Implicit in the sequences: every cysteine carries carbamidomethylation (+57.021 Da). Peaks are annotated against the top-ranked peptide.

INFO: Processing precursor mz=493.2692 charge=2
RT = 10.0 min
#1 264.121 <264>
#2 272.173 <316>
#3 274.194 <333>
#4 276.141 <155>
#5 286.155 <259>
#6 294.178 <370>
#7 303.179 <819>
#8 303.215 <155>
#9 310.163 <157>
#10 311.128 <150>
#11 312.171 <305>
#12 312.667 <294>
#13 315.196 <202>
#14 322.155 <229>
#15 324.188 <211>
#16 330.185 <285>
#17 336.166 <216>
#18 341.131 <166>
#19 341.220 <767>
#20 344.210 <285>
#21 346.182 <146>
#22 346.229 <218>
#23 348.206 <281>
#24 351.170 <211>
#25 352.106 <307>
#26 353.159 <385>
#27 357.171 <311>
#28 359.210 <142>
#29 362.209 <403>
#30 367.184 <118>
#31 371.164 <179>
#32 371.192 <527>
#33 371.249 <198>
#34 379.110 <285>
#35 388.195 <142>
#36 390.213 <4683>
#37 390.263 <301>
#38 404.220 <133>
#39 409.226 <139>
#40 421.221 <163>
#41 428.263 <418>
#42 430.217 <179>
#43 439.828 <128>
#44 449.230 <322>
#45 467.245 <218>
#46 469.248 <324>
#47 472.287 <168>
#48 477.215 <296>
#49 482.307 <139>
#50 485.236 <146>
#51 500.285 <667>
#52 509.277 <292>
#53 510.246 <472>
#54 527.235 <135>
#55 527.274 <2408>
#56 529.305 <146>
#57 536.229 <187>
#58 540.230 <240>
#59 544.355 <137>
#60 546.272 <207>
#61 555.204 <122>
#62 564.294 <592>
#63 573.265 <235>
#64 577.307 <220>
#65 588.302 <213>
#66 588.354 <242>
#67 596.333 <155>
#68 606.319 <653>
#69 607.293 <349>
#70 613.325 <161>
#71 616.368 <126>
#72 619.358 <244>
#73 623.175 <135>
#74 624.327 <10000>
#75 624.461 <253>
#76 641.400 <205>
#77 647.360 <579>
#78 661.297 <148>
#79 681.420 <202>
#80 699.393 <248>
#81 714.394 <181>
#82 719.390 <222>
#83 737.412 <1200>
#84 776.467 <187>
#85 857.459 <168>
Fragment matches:
m/z 303.179: y3
m/z 390.213: y4
m/z 527.274: y5
m/z 624.327: y6
m/z 312.667: y6++
m/z 737.412: y7
m/z 362.209: b3
m/z 286.155: y3-NH3
m/z 510.246: y5-NH3
m/z 606.319: y6-H2O
m/z 322.155: PHS internal
m/z 348.206: LPH internal
m/z 353.159: HSAG internal
Best candidate: TFLPHSAGR
Chance of being right: 0.99
Chemical formula: C44H68N14O12
Explained intensity: 56%
Protein match: Small ribosomal subunit protein uS7c (F2CT61)
Protein positions: 43-51
Precursor neutral mass: 984.524 Da
Specificity: one end was not made by the enzyme
Residues the ladder does not order: T1-F2, A7-R9

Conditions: Sample source (organism): Hordeum vulgare. Sample details: strain: Morex. Digest: trypsin. Instrument of acquisition: maXis.